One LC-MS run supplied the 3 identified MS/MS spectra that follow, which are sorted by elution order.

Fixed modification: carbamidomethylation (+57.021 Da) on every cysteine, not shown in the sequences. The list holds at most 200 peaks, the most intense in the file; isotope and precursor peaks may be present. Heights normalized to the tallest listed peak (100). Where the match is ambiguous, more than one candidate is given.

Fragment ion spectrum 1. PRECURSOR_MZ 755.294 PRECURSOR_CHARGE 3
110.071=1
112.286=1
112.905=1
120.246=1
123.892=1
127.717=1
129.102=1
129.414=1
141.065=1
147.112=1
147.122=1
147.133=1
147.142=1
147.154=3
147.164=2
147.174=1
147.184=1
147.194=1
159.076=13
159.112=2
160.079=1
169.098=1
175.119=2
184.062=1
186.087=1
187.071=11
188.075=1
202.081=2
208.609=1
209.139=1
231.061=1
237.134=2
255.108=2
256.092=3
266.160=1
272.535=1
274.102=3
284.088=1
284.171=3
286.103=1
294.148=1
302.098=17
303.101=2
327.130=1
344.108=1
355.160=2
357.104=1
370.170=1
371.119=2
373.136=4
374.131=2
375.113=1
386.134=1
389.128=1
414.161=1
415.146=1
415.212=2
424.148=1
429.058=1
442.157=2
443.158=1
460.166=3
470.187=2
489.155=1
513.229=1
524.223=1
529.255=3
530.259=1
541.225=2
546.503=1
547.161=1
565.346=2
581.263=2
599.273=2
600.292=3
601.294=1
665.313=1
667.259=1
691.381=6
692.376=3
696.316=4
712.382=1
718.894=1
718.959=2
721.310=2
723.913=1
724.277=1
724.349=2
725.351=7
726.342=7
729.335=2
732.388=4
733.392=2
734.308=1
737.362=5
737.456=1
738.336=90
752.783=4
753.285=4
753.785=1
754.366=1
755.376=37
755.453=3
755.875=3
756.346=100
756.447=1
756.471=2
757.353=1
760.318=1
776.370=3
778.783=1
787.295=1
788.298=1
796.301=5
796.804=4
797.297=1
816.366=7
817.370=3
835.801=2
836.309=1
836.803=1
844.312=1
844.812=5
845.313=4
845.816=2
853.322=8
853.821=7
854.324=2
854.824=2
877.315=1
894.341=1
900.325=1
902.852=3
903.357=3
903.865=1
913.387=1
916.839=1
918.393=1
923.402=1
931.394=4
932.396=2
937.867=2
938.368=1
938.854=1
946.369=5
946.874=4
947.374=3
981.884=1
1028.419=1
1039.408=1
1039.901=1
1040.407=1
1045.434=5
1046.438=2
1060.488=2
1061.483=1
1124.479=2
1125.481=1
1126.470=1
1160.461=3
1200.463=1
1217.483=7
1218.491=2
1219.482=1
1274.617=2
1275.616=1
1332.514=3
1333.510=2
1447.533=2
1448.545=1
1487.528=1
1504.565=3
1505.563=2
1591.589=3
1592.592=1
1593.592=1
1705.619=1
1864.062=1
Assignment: DADASVNSGDDGDNDSEANMHK (confidence 0.99)
Calculated mass: 2262.8567 Da
Intensity explained: 38%
Protein match: Serine/threonine-protein kinase HAL5 (HAL5, P38970)
Identified fragments: 110.07 imm(H); 129.10 y1-18; 147.11 y1; 159.08 a2; 160.08 a2 isotope; 186.09 internal AN; 187.07 b2; 188.08 b2 isotope; 202.08 internal NS; 231.06 internal DD; 266.16 y2-18; 274.10 a3; 284.09 b3-18; 284.17 y2; 302.10 b3; 303.10 b3 isotope; 373.14 b4; 374.13 internal NSGD; 375.11 internal SGDD; 415.21 y3; 442.16 b5-18; 443.16 b5-18 isotope; 460.17 b5; 529.26 y4; 530.26 y4 isotope; 541.23 b6-18; 600.29 y5; 601.29 y5 isotope; 724.28 y13^2+; 729.34 y6; 752.78 y14^2+; 753.29 y14^2+ isotope; 753.79 y14^2+ 2nd isotope; 760.32 b8; 787.30 y15-18^2+; 796.30 y15^2+; 796.80 y15^2+ isotope; 816.37 y7; 817.37 y7 isotope; 844.31 y16-18^2+; 844.81 y16-17^2+; 845.31 y16-17^2+ isotope; 845.82 y16-17^2+ 2nd isotope; 853.32 y16^2+; 853.82 y16^2+ isotope; 854.32 y16^2+ 2nd isotope; 854.82 y16^2+ 3rd isotope; 894.34 y17-17^2+; 902.85 y17^2+; 903.36 y17^2+ isotope; 903.87 y17^2+ 2nd isotope; 913.39 y8-18; 931.39 y8; 932.40 y8 isotope; 937.87 y18-17^2+; 938.37 y18-17^2+ isotope; 946.37 y18^2+; 946.87 y18^2+ isotope; 947.37 y18^2+ 2nd isotope; 981.88 y19^2+; 1028.42 y9-17; 1039.41 y20^2+; 1039.90 y20^2+ isotope; 1040.41 y20^2+ 2nd isotope; 1045.43 y9; 1046.44 y9 isotope; 1160.46 y10; 1200.46 y11-17; 1217.48 y11; 1218.49 y11 isotope; 1332.51 y12; 1333.51 y12 isotope; 1447.53 y13; 1448.55 y13 isotope; 1487.53 y14-17; 1504.57 y14; 1505.56 y14 isotope; 1591.59 y15; 1592.59 y15 isotope; 1593.59 y15 2nd isotope; 1705.62 y16

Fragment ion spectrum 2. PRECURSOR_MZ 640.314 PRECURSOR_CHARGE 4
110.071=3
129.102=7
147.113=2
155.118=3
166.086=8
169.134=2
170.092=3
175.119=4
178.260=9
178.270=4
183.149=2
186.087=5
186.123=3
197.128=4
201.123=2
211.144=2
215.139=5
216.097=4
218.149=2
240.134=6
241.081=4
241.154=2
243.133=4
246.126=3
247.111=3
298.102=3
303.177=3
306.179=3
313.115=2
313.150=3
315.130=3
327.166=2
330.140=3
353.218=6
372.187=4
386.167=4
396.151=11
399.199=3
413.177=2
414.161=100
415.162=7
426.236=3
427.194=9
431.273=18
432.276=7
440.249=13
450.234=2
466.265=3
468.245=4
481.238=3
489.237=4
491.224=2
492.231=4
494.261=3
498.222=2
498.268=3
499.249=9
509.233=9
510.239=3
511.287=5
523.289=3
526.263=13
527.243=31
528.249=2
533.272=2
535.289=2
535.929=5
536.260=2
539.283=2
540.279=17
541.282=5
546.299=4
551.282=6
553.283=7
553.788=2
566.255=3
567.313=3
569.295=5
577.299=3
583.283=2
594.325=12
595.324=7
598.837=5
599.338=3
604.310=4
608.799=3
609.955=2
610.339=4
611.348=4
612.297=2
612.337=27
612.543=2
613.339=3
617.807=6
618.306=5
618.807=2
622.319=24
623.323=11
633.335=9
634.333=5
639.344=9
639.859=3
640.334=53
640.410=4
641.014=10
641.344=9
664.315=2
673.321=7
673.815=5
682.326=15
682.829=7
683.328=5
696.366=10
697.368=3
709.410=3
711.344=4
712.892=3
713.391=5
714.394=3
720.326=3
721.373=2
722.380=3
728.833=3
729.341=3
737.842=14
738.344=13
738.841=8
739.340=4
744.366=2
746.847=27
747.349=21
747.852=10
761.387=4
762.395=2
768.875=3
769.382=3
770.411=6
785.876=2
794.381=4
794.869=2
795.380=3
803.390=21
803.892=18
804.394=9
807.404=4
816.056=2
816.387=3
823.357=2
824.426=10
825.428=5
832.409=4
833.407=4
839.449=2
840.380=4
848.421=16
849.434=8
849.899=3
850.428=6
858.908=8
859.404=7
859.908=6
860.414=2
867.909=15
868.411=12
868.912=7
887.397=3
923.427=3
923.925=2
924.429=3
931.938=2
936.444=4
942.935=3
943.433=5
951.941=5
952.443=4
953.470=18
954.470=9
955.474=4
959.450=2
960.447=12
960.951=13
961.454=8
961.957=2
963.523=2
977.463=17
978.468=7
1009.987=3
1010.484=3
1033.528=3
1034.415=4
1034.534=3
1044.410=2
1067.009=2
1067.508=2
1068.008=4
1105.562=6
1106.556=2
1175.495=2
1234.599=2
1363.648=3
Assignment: IPSQNVGQELEEEKESQSDQRK (confidence 0.99)
Calculated mass: 2557.2256 Da
Intensity explained: 51%
Protein match: Serine/threonine-protein kinase AKL1 (AKL1, P38080)
Identified fragments: 129.10 y1-18; 147.11 y1; 183.15 a2; 186.09 internal GQ; 211.14 b2; 215.14 internal EL-28; 216.10 internal SQ; 243.13 internal EL; 313.15 internal PSQ; 315.13 internal GQE; 330.14 internal SQN; 399.20 internal QNVG; 426.24 b4; 427.19 internal PSQN; 431.27 y3; 432.28 y3 isotope; 489.24 y8^2+; 526.26 internal PSQNV; 535.93 y13^3+; 536.26 y13^3+ isotope; 540.28 b5; 541.28 b5 isotope; 546.30 y4; 553.28 y9^2+; 553.79 y9^2+ isotope; 583.28 internal PSQNVG; 608.80 y10-18^2+; 617.81 y10^2+; 618.31 y10^2+ isotope; 618.81 y10^2+ 2nd isotope; 622.32 b6-17; 623.32 b6-17 isotope; 633.34 y5; 634.33 y5 isotope; 673.32 y11-18^2+; 673.82 y11-17^2+; 682.33 y11^2+; 682.83 y11^2+ isotope; 683.33 y11^2+ 2nd isotope; 696.37 b7; 697.37 b7 isotope; 737.84 y12-18^2+; 738.34 y12-18^2+ isotope; 738.84 y12-18^2+ 2nd isotope; 739.34 y12-18^2+ 3rd isotope; 744.37 y6-17; 746.85 y12^2+; 747.35 y12^2+ isotope; 747.85 y12^2+ 2nd isotope; 761.39 y6; 762.40 y6 isotope; 794.38 y13-18^2+; 794.87 y13-17^2+; 803.39 y13^2+; 803.89 y13^2+ isotope; 804.39 y13^2+ 2nd isotope; 807.40 b8-17; 824.43 b8; 825.43 b8 isotope; 848.42 y7; 858.91 y14-18^2+; 859.40 y14-18^2+ isotope; 859.91 y14-18^2+ 2nd isotope; 860.41 y14-18^2+ 3rd isotope; 867.91 y14^2+; 868.41 y14^2+ isotope; 868.91 y14^2+ 2nd isotope; 923.43 y15-17^2+; 923.93 y15-17^2+ isotope; 924.43 y15-17^2+ 2nd isotope; 931.94 y15^2+; 936.44 b9-17; 951.94 y16-17^2+; 952.44 y16-17^2+ isotope; 953.47 b9; 954.47 b9 isotope; 955.47 b9 2nd isotope; 959.45 y8-18; 960.45 y16^2+; 960.95 y16^2+ isotope; 961.45 y16^2+ 2nd isotope; 961.96 y16^2+ 3rd isotope; 977.46 y8; 978.47 y8 isotope; 1009.99 y17^2+; 1010.48 y17^2+ isotope; 1067.01 y18^2+; 1067.51 y18^2+ isotope; 1068.01 y18^2+ 2nd isotope; 1105.56 y9; 1106.56 y9 isotope; 1234.60 y10; 1363.65 y11

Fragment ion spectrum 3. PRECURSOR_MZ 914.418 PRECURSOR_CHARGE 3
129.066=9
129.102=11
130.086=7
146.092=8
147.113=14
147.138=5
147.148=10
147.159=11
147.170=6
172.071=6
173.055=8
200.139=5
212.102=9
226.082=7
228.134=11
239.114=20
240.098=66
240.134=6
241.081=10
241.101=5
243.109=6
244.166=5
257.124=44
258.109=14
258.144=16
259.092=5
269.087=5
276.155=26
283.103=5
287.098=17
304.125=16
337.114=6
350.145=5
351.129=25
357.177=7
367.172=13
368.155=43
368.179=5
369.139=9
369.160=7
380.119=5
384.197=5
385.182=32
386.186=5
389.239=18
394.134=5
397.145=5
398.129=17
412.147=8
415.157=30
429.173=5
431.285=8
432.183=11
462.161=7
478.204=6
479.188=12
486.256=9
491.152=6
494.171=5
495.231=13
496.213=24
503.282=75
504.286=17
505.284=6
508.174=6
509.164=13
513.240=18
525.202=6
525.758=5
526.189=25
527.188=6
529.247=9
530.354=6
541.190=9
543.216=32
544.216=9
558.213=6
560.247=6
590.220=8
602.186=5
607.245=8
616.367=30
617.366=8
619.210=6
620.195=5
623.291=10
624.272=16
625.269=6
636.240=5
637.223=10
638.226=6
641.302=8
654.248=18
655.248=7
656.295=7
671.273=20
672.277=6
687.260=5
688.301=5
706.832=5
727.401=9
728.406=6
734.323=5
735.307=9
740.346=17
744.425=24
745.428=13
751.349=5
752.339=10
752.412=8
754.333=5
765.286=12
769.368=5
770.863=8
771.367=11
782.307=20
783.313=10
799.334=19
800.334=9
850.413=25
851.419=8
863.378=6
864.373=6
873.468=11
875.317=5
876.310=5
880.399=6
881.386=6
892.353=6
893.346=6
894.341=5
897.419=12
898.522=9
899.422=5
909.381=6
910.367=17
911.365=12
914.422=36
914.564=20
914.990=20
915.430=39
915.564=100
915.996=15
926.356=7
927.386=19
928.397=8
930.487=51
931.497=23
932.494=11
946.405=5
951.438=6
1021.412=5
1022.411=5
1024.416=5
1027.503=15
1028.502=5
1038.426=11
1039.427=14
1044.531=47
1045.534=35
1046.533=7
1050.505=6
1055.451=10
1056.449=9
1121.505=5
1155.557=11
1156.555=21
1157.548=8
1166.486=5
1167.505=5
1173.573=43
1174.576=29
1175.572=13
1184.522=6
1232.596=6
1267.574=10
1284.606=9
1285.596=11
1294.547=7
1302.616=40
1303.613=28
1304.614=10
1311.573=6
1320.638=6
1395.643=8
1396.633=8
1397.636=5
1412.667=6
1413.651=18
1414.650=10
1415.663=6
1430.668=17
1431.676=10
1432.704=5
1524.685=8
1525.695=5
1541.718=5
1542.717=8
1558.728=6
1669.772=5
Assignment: DGNQQQQQQQQQEENGEQINLEK (confidence 0.99)
Calculated mass: 2740.2285 Da
Intensity explained: 59%
Protein match: Serine/threonine-protein kinase HAL5 (HAL5, P38970)
Identified fragments: 129.10 y1-18; 130.09 y1-17; 147.11 y1; 172.07 internal GN; 173.06 b2; 200.14 internal IN-28; 228.13 internal IN; 240.10 internal QE-18; 241.08 internal EE-18; 241.10 internal QE-18 isotope; 243.11 internal NQ; 257.12 internal QQ; 258.11 internal QE; 258.14 y2-18; 259.09 internal EE; 269.09 b3-18; 276.16 y2; 287.10 b3; 357.18 internal NLE; 385.18 internal QQQ; 386.19 internal QQQ isotope; 389.24 y3; 397.15 b4-18; 398.13 b4-17; 415.16 b4; 429.17 internal NGEQ; 486.26 y4-17; 503.28 y4; 504.29 y4 isotope; 513.24 internal QQQQ; 525.20 b5-18; 526.19 b5-17; 527.19 b5-17 isotope; 543.22 b5; 544.22 b5 isotope; 616.37 y5; 617.37 y5 isotope; 654.25 b6-17; 655.25 b6-17 isotope; 671.27 b6; 672.28 b6 isotope; 706.83 y12-18^2+; 727.40 y6-17; 728.41 y6-17 isotope; 744.43 y6; 745.43 y6 isotope; 770.86 y13-18^2+; 771.37 y13-18^2+ isotope; 782.31 b7-17; 783.31 b7-17 isotope; 799.33 b7; 800.33 b7 isotope; 873.47 y7; 899.42 y15-17^2+; 909.38 b8-18; 910.37 b8-17; 911.37 b8-17 isotope; 914.42 parent^3+; 927.39 b8; 928.40 b8 isotope; 930.49 y8; 931.50 y8 isotope; 932.49 y8 2nd isotope; 1027.50 y9-17; 1028.50 y9-17 isotope; 1038.43 b9-17; 1039.43 b9-17 isotope; 1044.53 y9; 1045.53 y9 isotope; 1046.53 y9 2nd isotope; 1055.45 b9; 1056.45 b9 isotope; 1155.56 y10-18; 1156.56 y10-17; 1157.55 y10-17 isotope; 1166.49 b10-17; 1173.57 y10; 1174.58 y10 isotope; 1175.57 y10 2nd isotope; 1284.61 y11-18; 1285.60 y11-17; 1294.55 b11-17; 1302.62 y11; 1303.61 y11 isotope; 1304.61 y11 2nd isotope; 1311.57 b11; 1412.67 y12-18; 1413.65 y12-17; 1414.65 y12-17 isotope; 1415.66 y12-17 2nd isotope; 1430.67 y12; 1431.68 y12 isotope; 1541.72 y13-17; 1542.72 y13-17 isotope; 1558.73 y13; 1669.77 y14-17

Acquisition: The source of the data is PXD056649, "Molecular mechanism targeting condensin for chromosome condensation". The sample was obtained from Saccharomyces cerevisiae. Sample details: material: recombinant full-length Sgo1 with condensin holo-complex; treatment: BS3 crosslinking; extract: gel band, GluC then trypsin digest. Peptides were generated by digestion with trypsin. What were the spectra measured on? Orbitrap Fusion Lumos.